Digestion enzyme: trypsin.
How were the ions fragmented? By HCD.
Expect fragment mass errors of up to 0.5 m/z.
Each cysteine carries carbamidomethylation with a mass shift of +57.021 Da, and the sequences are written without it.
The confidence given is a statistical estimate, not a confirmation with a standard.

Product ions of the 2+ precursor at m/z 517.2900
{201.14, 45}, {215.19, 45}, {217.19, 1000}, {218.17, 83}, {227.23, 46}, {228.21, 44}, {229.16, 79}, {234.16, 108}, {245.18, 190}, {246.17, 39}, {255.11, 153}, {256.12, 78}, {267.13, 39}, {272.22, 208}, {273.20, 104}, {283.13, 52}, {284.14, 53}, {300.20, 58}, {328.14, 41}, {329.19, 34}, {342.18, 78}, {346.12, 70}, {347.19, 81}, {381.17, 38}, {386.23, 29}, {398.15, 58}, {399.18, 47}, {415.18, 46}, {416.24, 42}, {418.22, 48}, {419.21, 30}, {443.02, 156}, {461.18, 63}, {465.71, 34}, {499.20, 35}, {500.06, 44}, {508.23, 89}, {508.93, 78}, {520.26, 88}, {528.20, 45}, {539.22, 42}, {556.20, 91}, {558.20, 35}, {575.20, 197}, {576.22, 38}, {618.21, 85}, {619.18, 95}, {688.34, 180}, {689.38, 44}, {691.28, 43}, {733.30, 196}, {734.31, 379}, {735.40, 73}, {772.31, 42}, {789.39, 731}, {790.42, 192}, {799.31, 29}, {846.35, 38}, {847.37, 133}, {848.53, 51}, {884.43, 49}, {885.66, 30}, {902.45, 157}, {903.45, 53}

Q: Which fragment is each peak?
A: [(217.19, "a2"), (234.16, "y2"), (245.18, "b2"), (328.14, "b3-H2O"), (346.12, "b3"), (347.19, "y3"), (461.18, "y4"), (508.23, "parent-H2O(2+)"), (556.20, "b5-NH3"), (558.20, "y5-NH3"), (575.20, "y5"), (576.22, "y5 isotope"), (688.34, "y6"), (689.38, "y6 isotope"), (789.39, "y7"), (790.42, "y7 isotope"), (884.43, "y8-H2O"), (902.45, "y8"), (903.45, "y8 isotope")]

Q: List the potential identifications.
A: MLTLNNISK
Confidence: 99%

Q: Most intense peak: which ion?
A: The ion at m/z 217.19 is a2, corresponding to the first 2 residues (ML), charge 1+, minus CO.

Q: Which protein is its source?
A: Uncharacterized ABC transporter ATP-binding protein YvrO (yvrO, O34979), residues 1 to 9.

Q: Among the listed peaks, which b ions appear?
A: b2 and b3.

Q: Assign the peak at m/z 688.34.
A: The signal at m/z 688.34 corresponds to y6, namely the last 6 residues (LNNISK), charge 1+.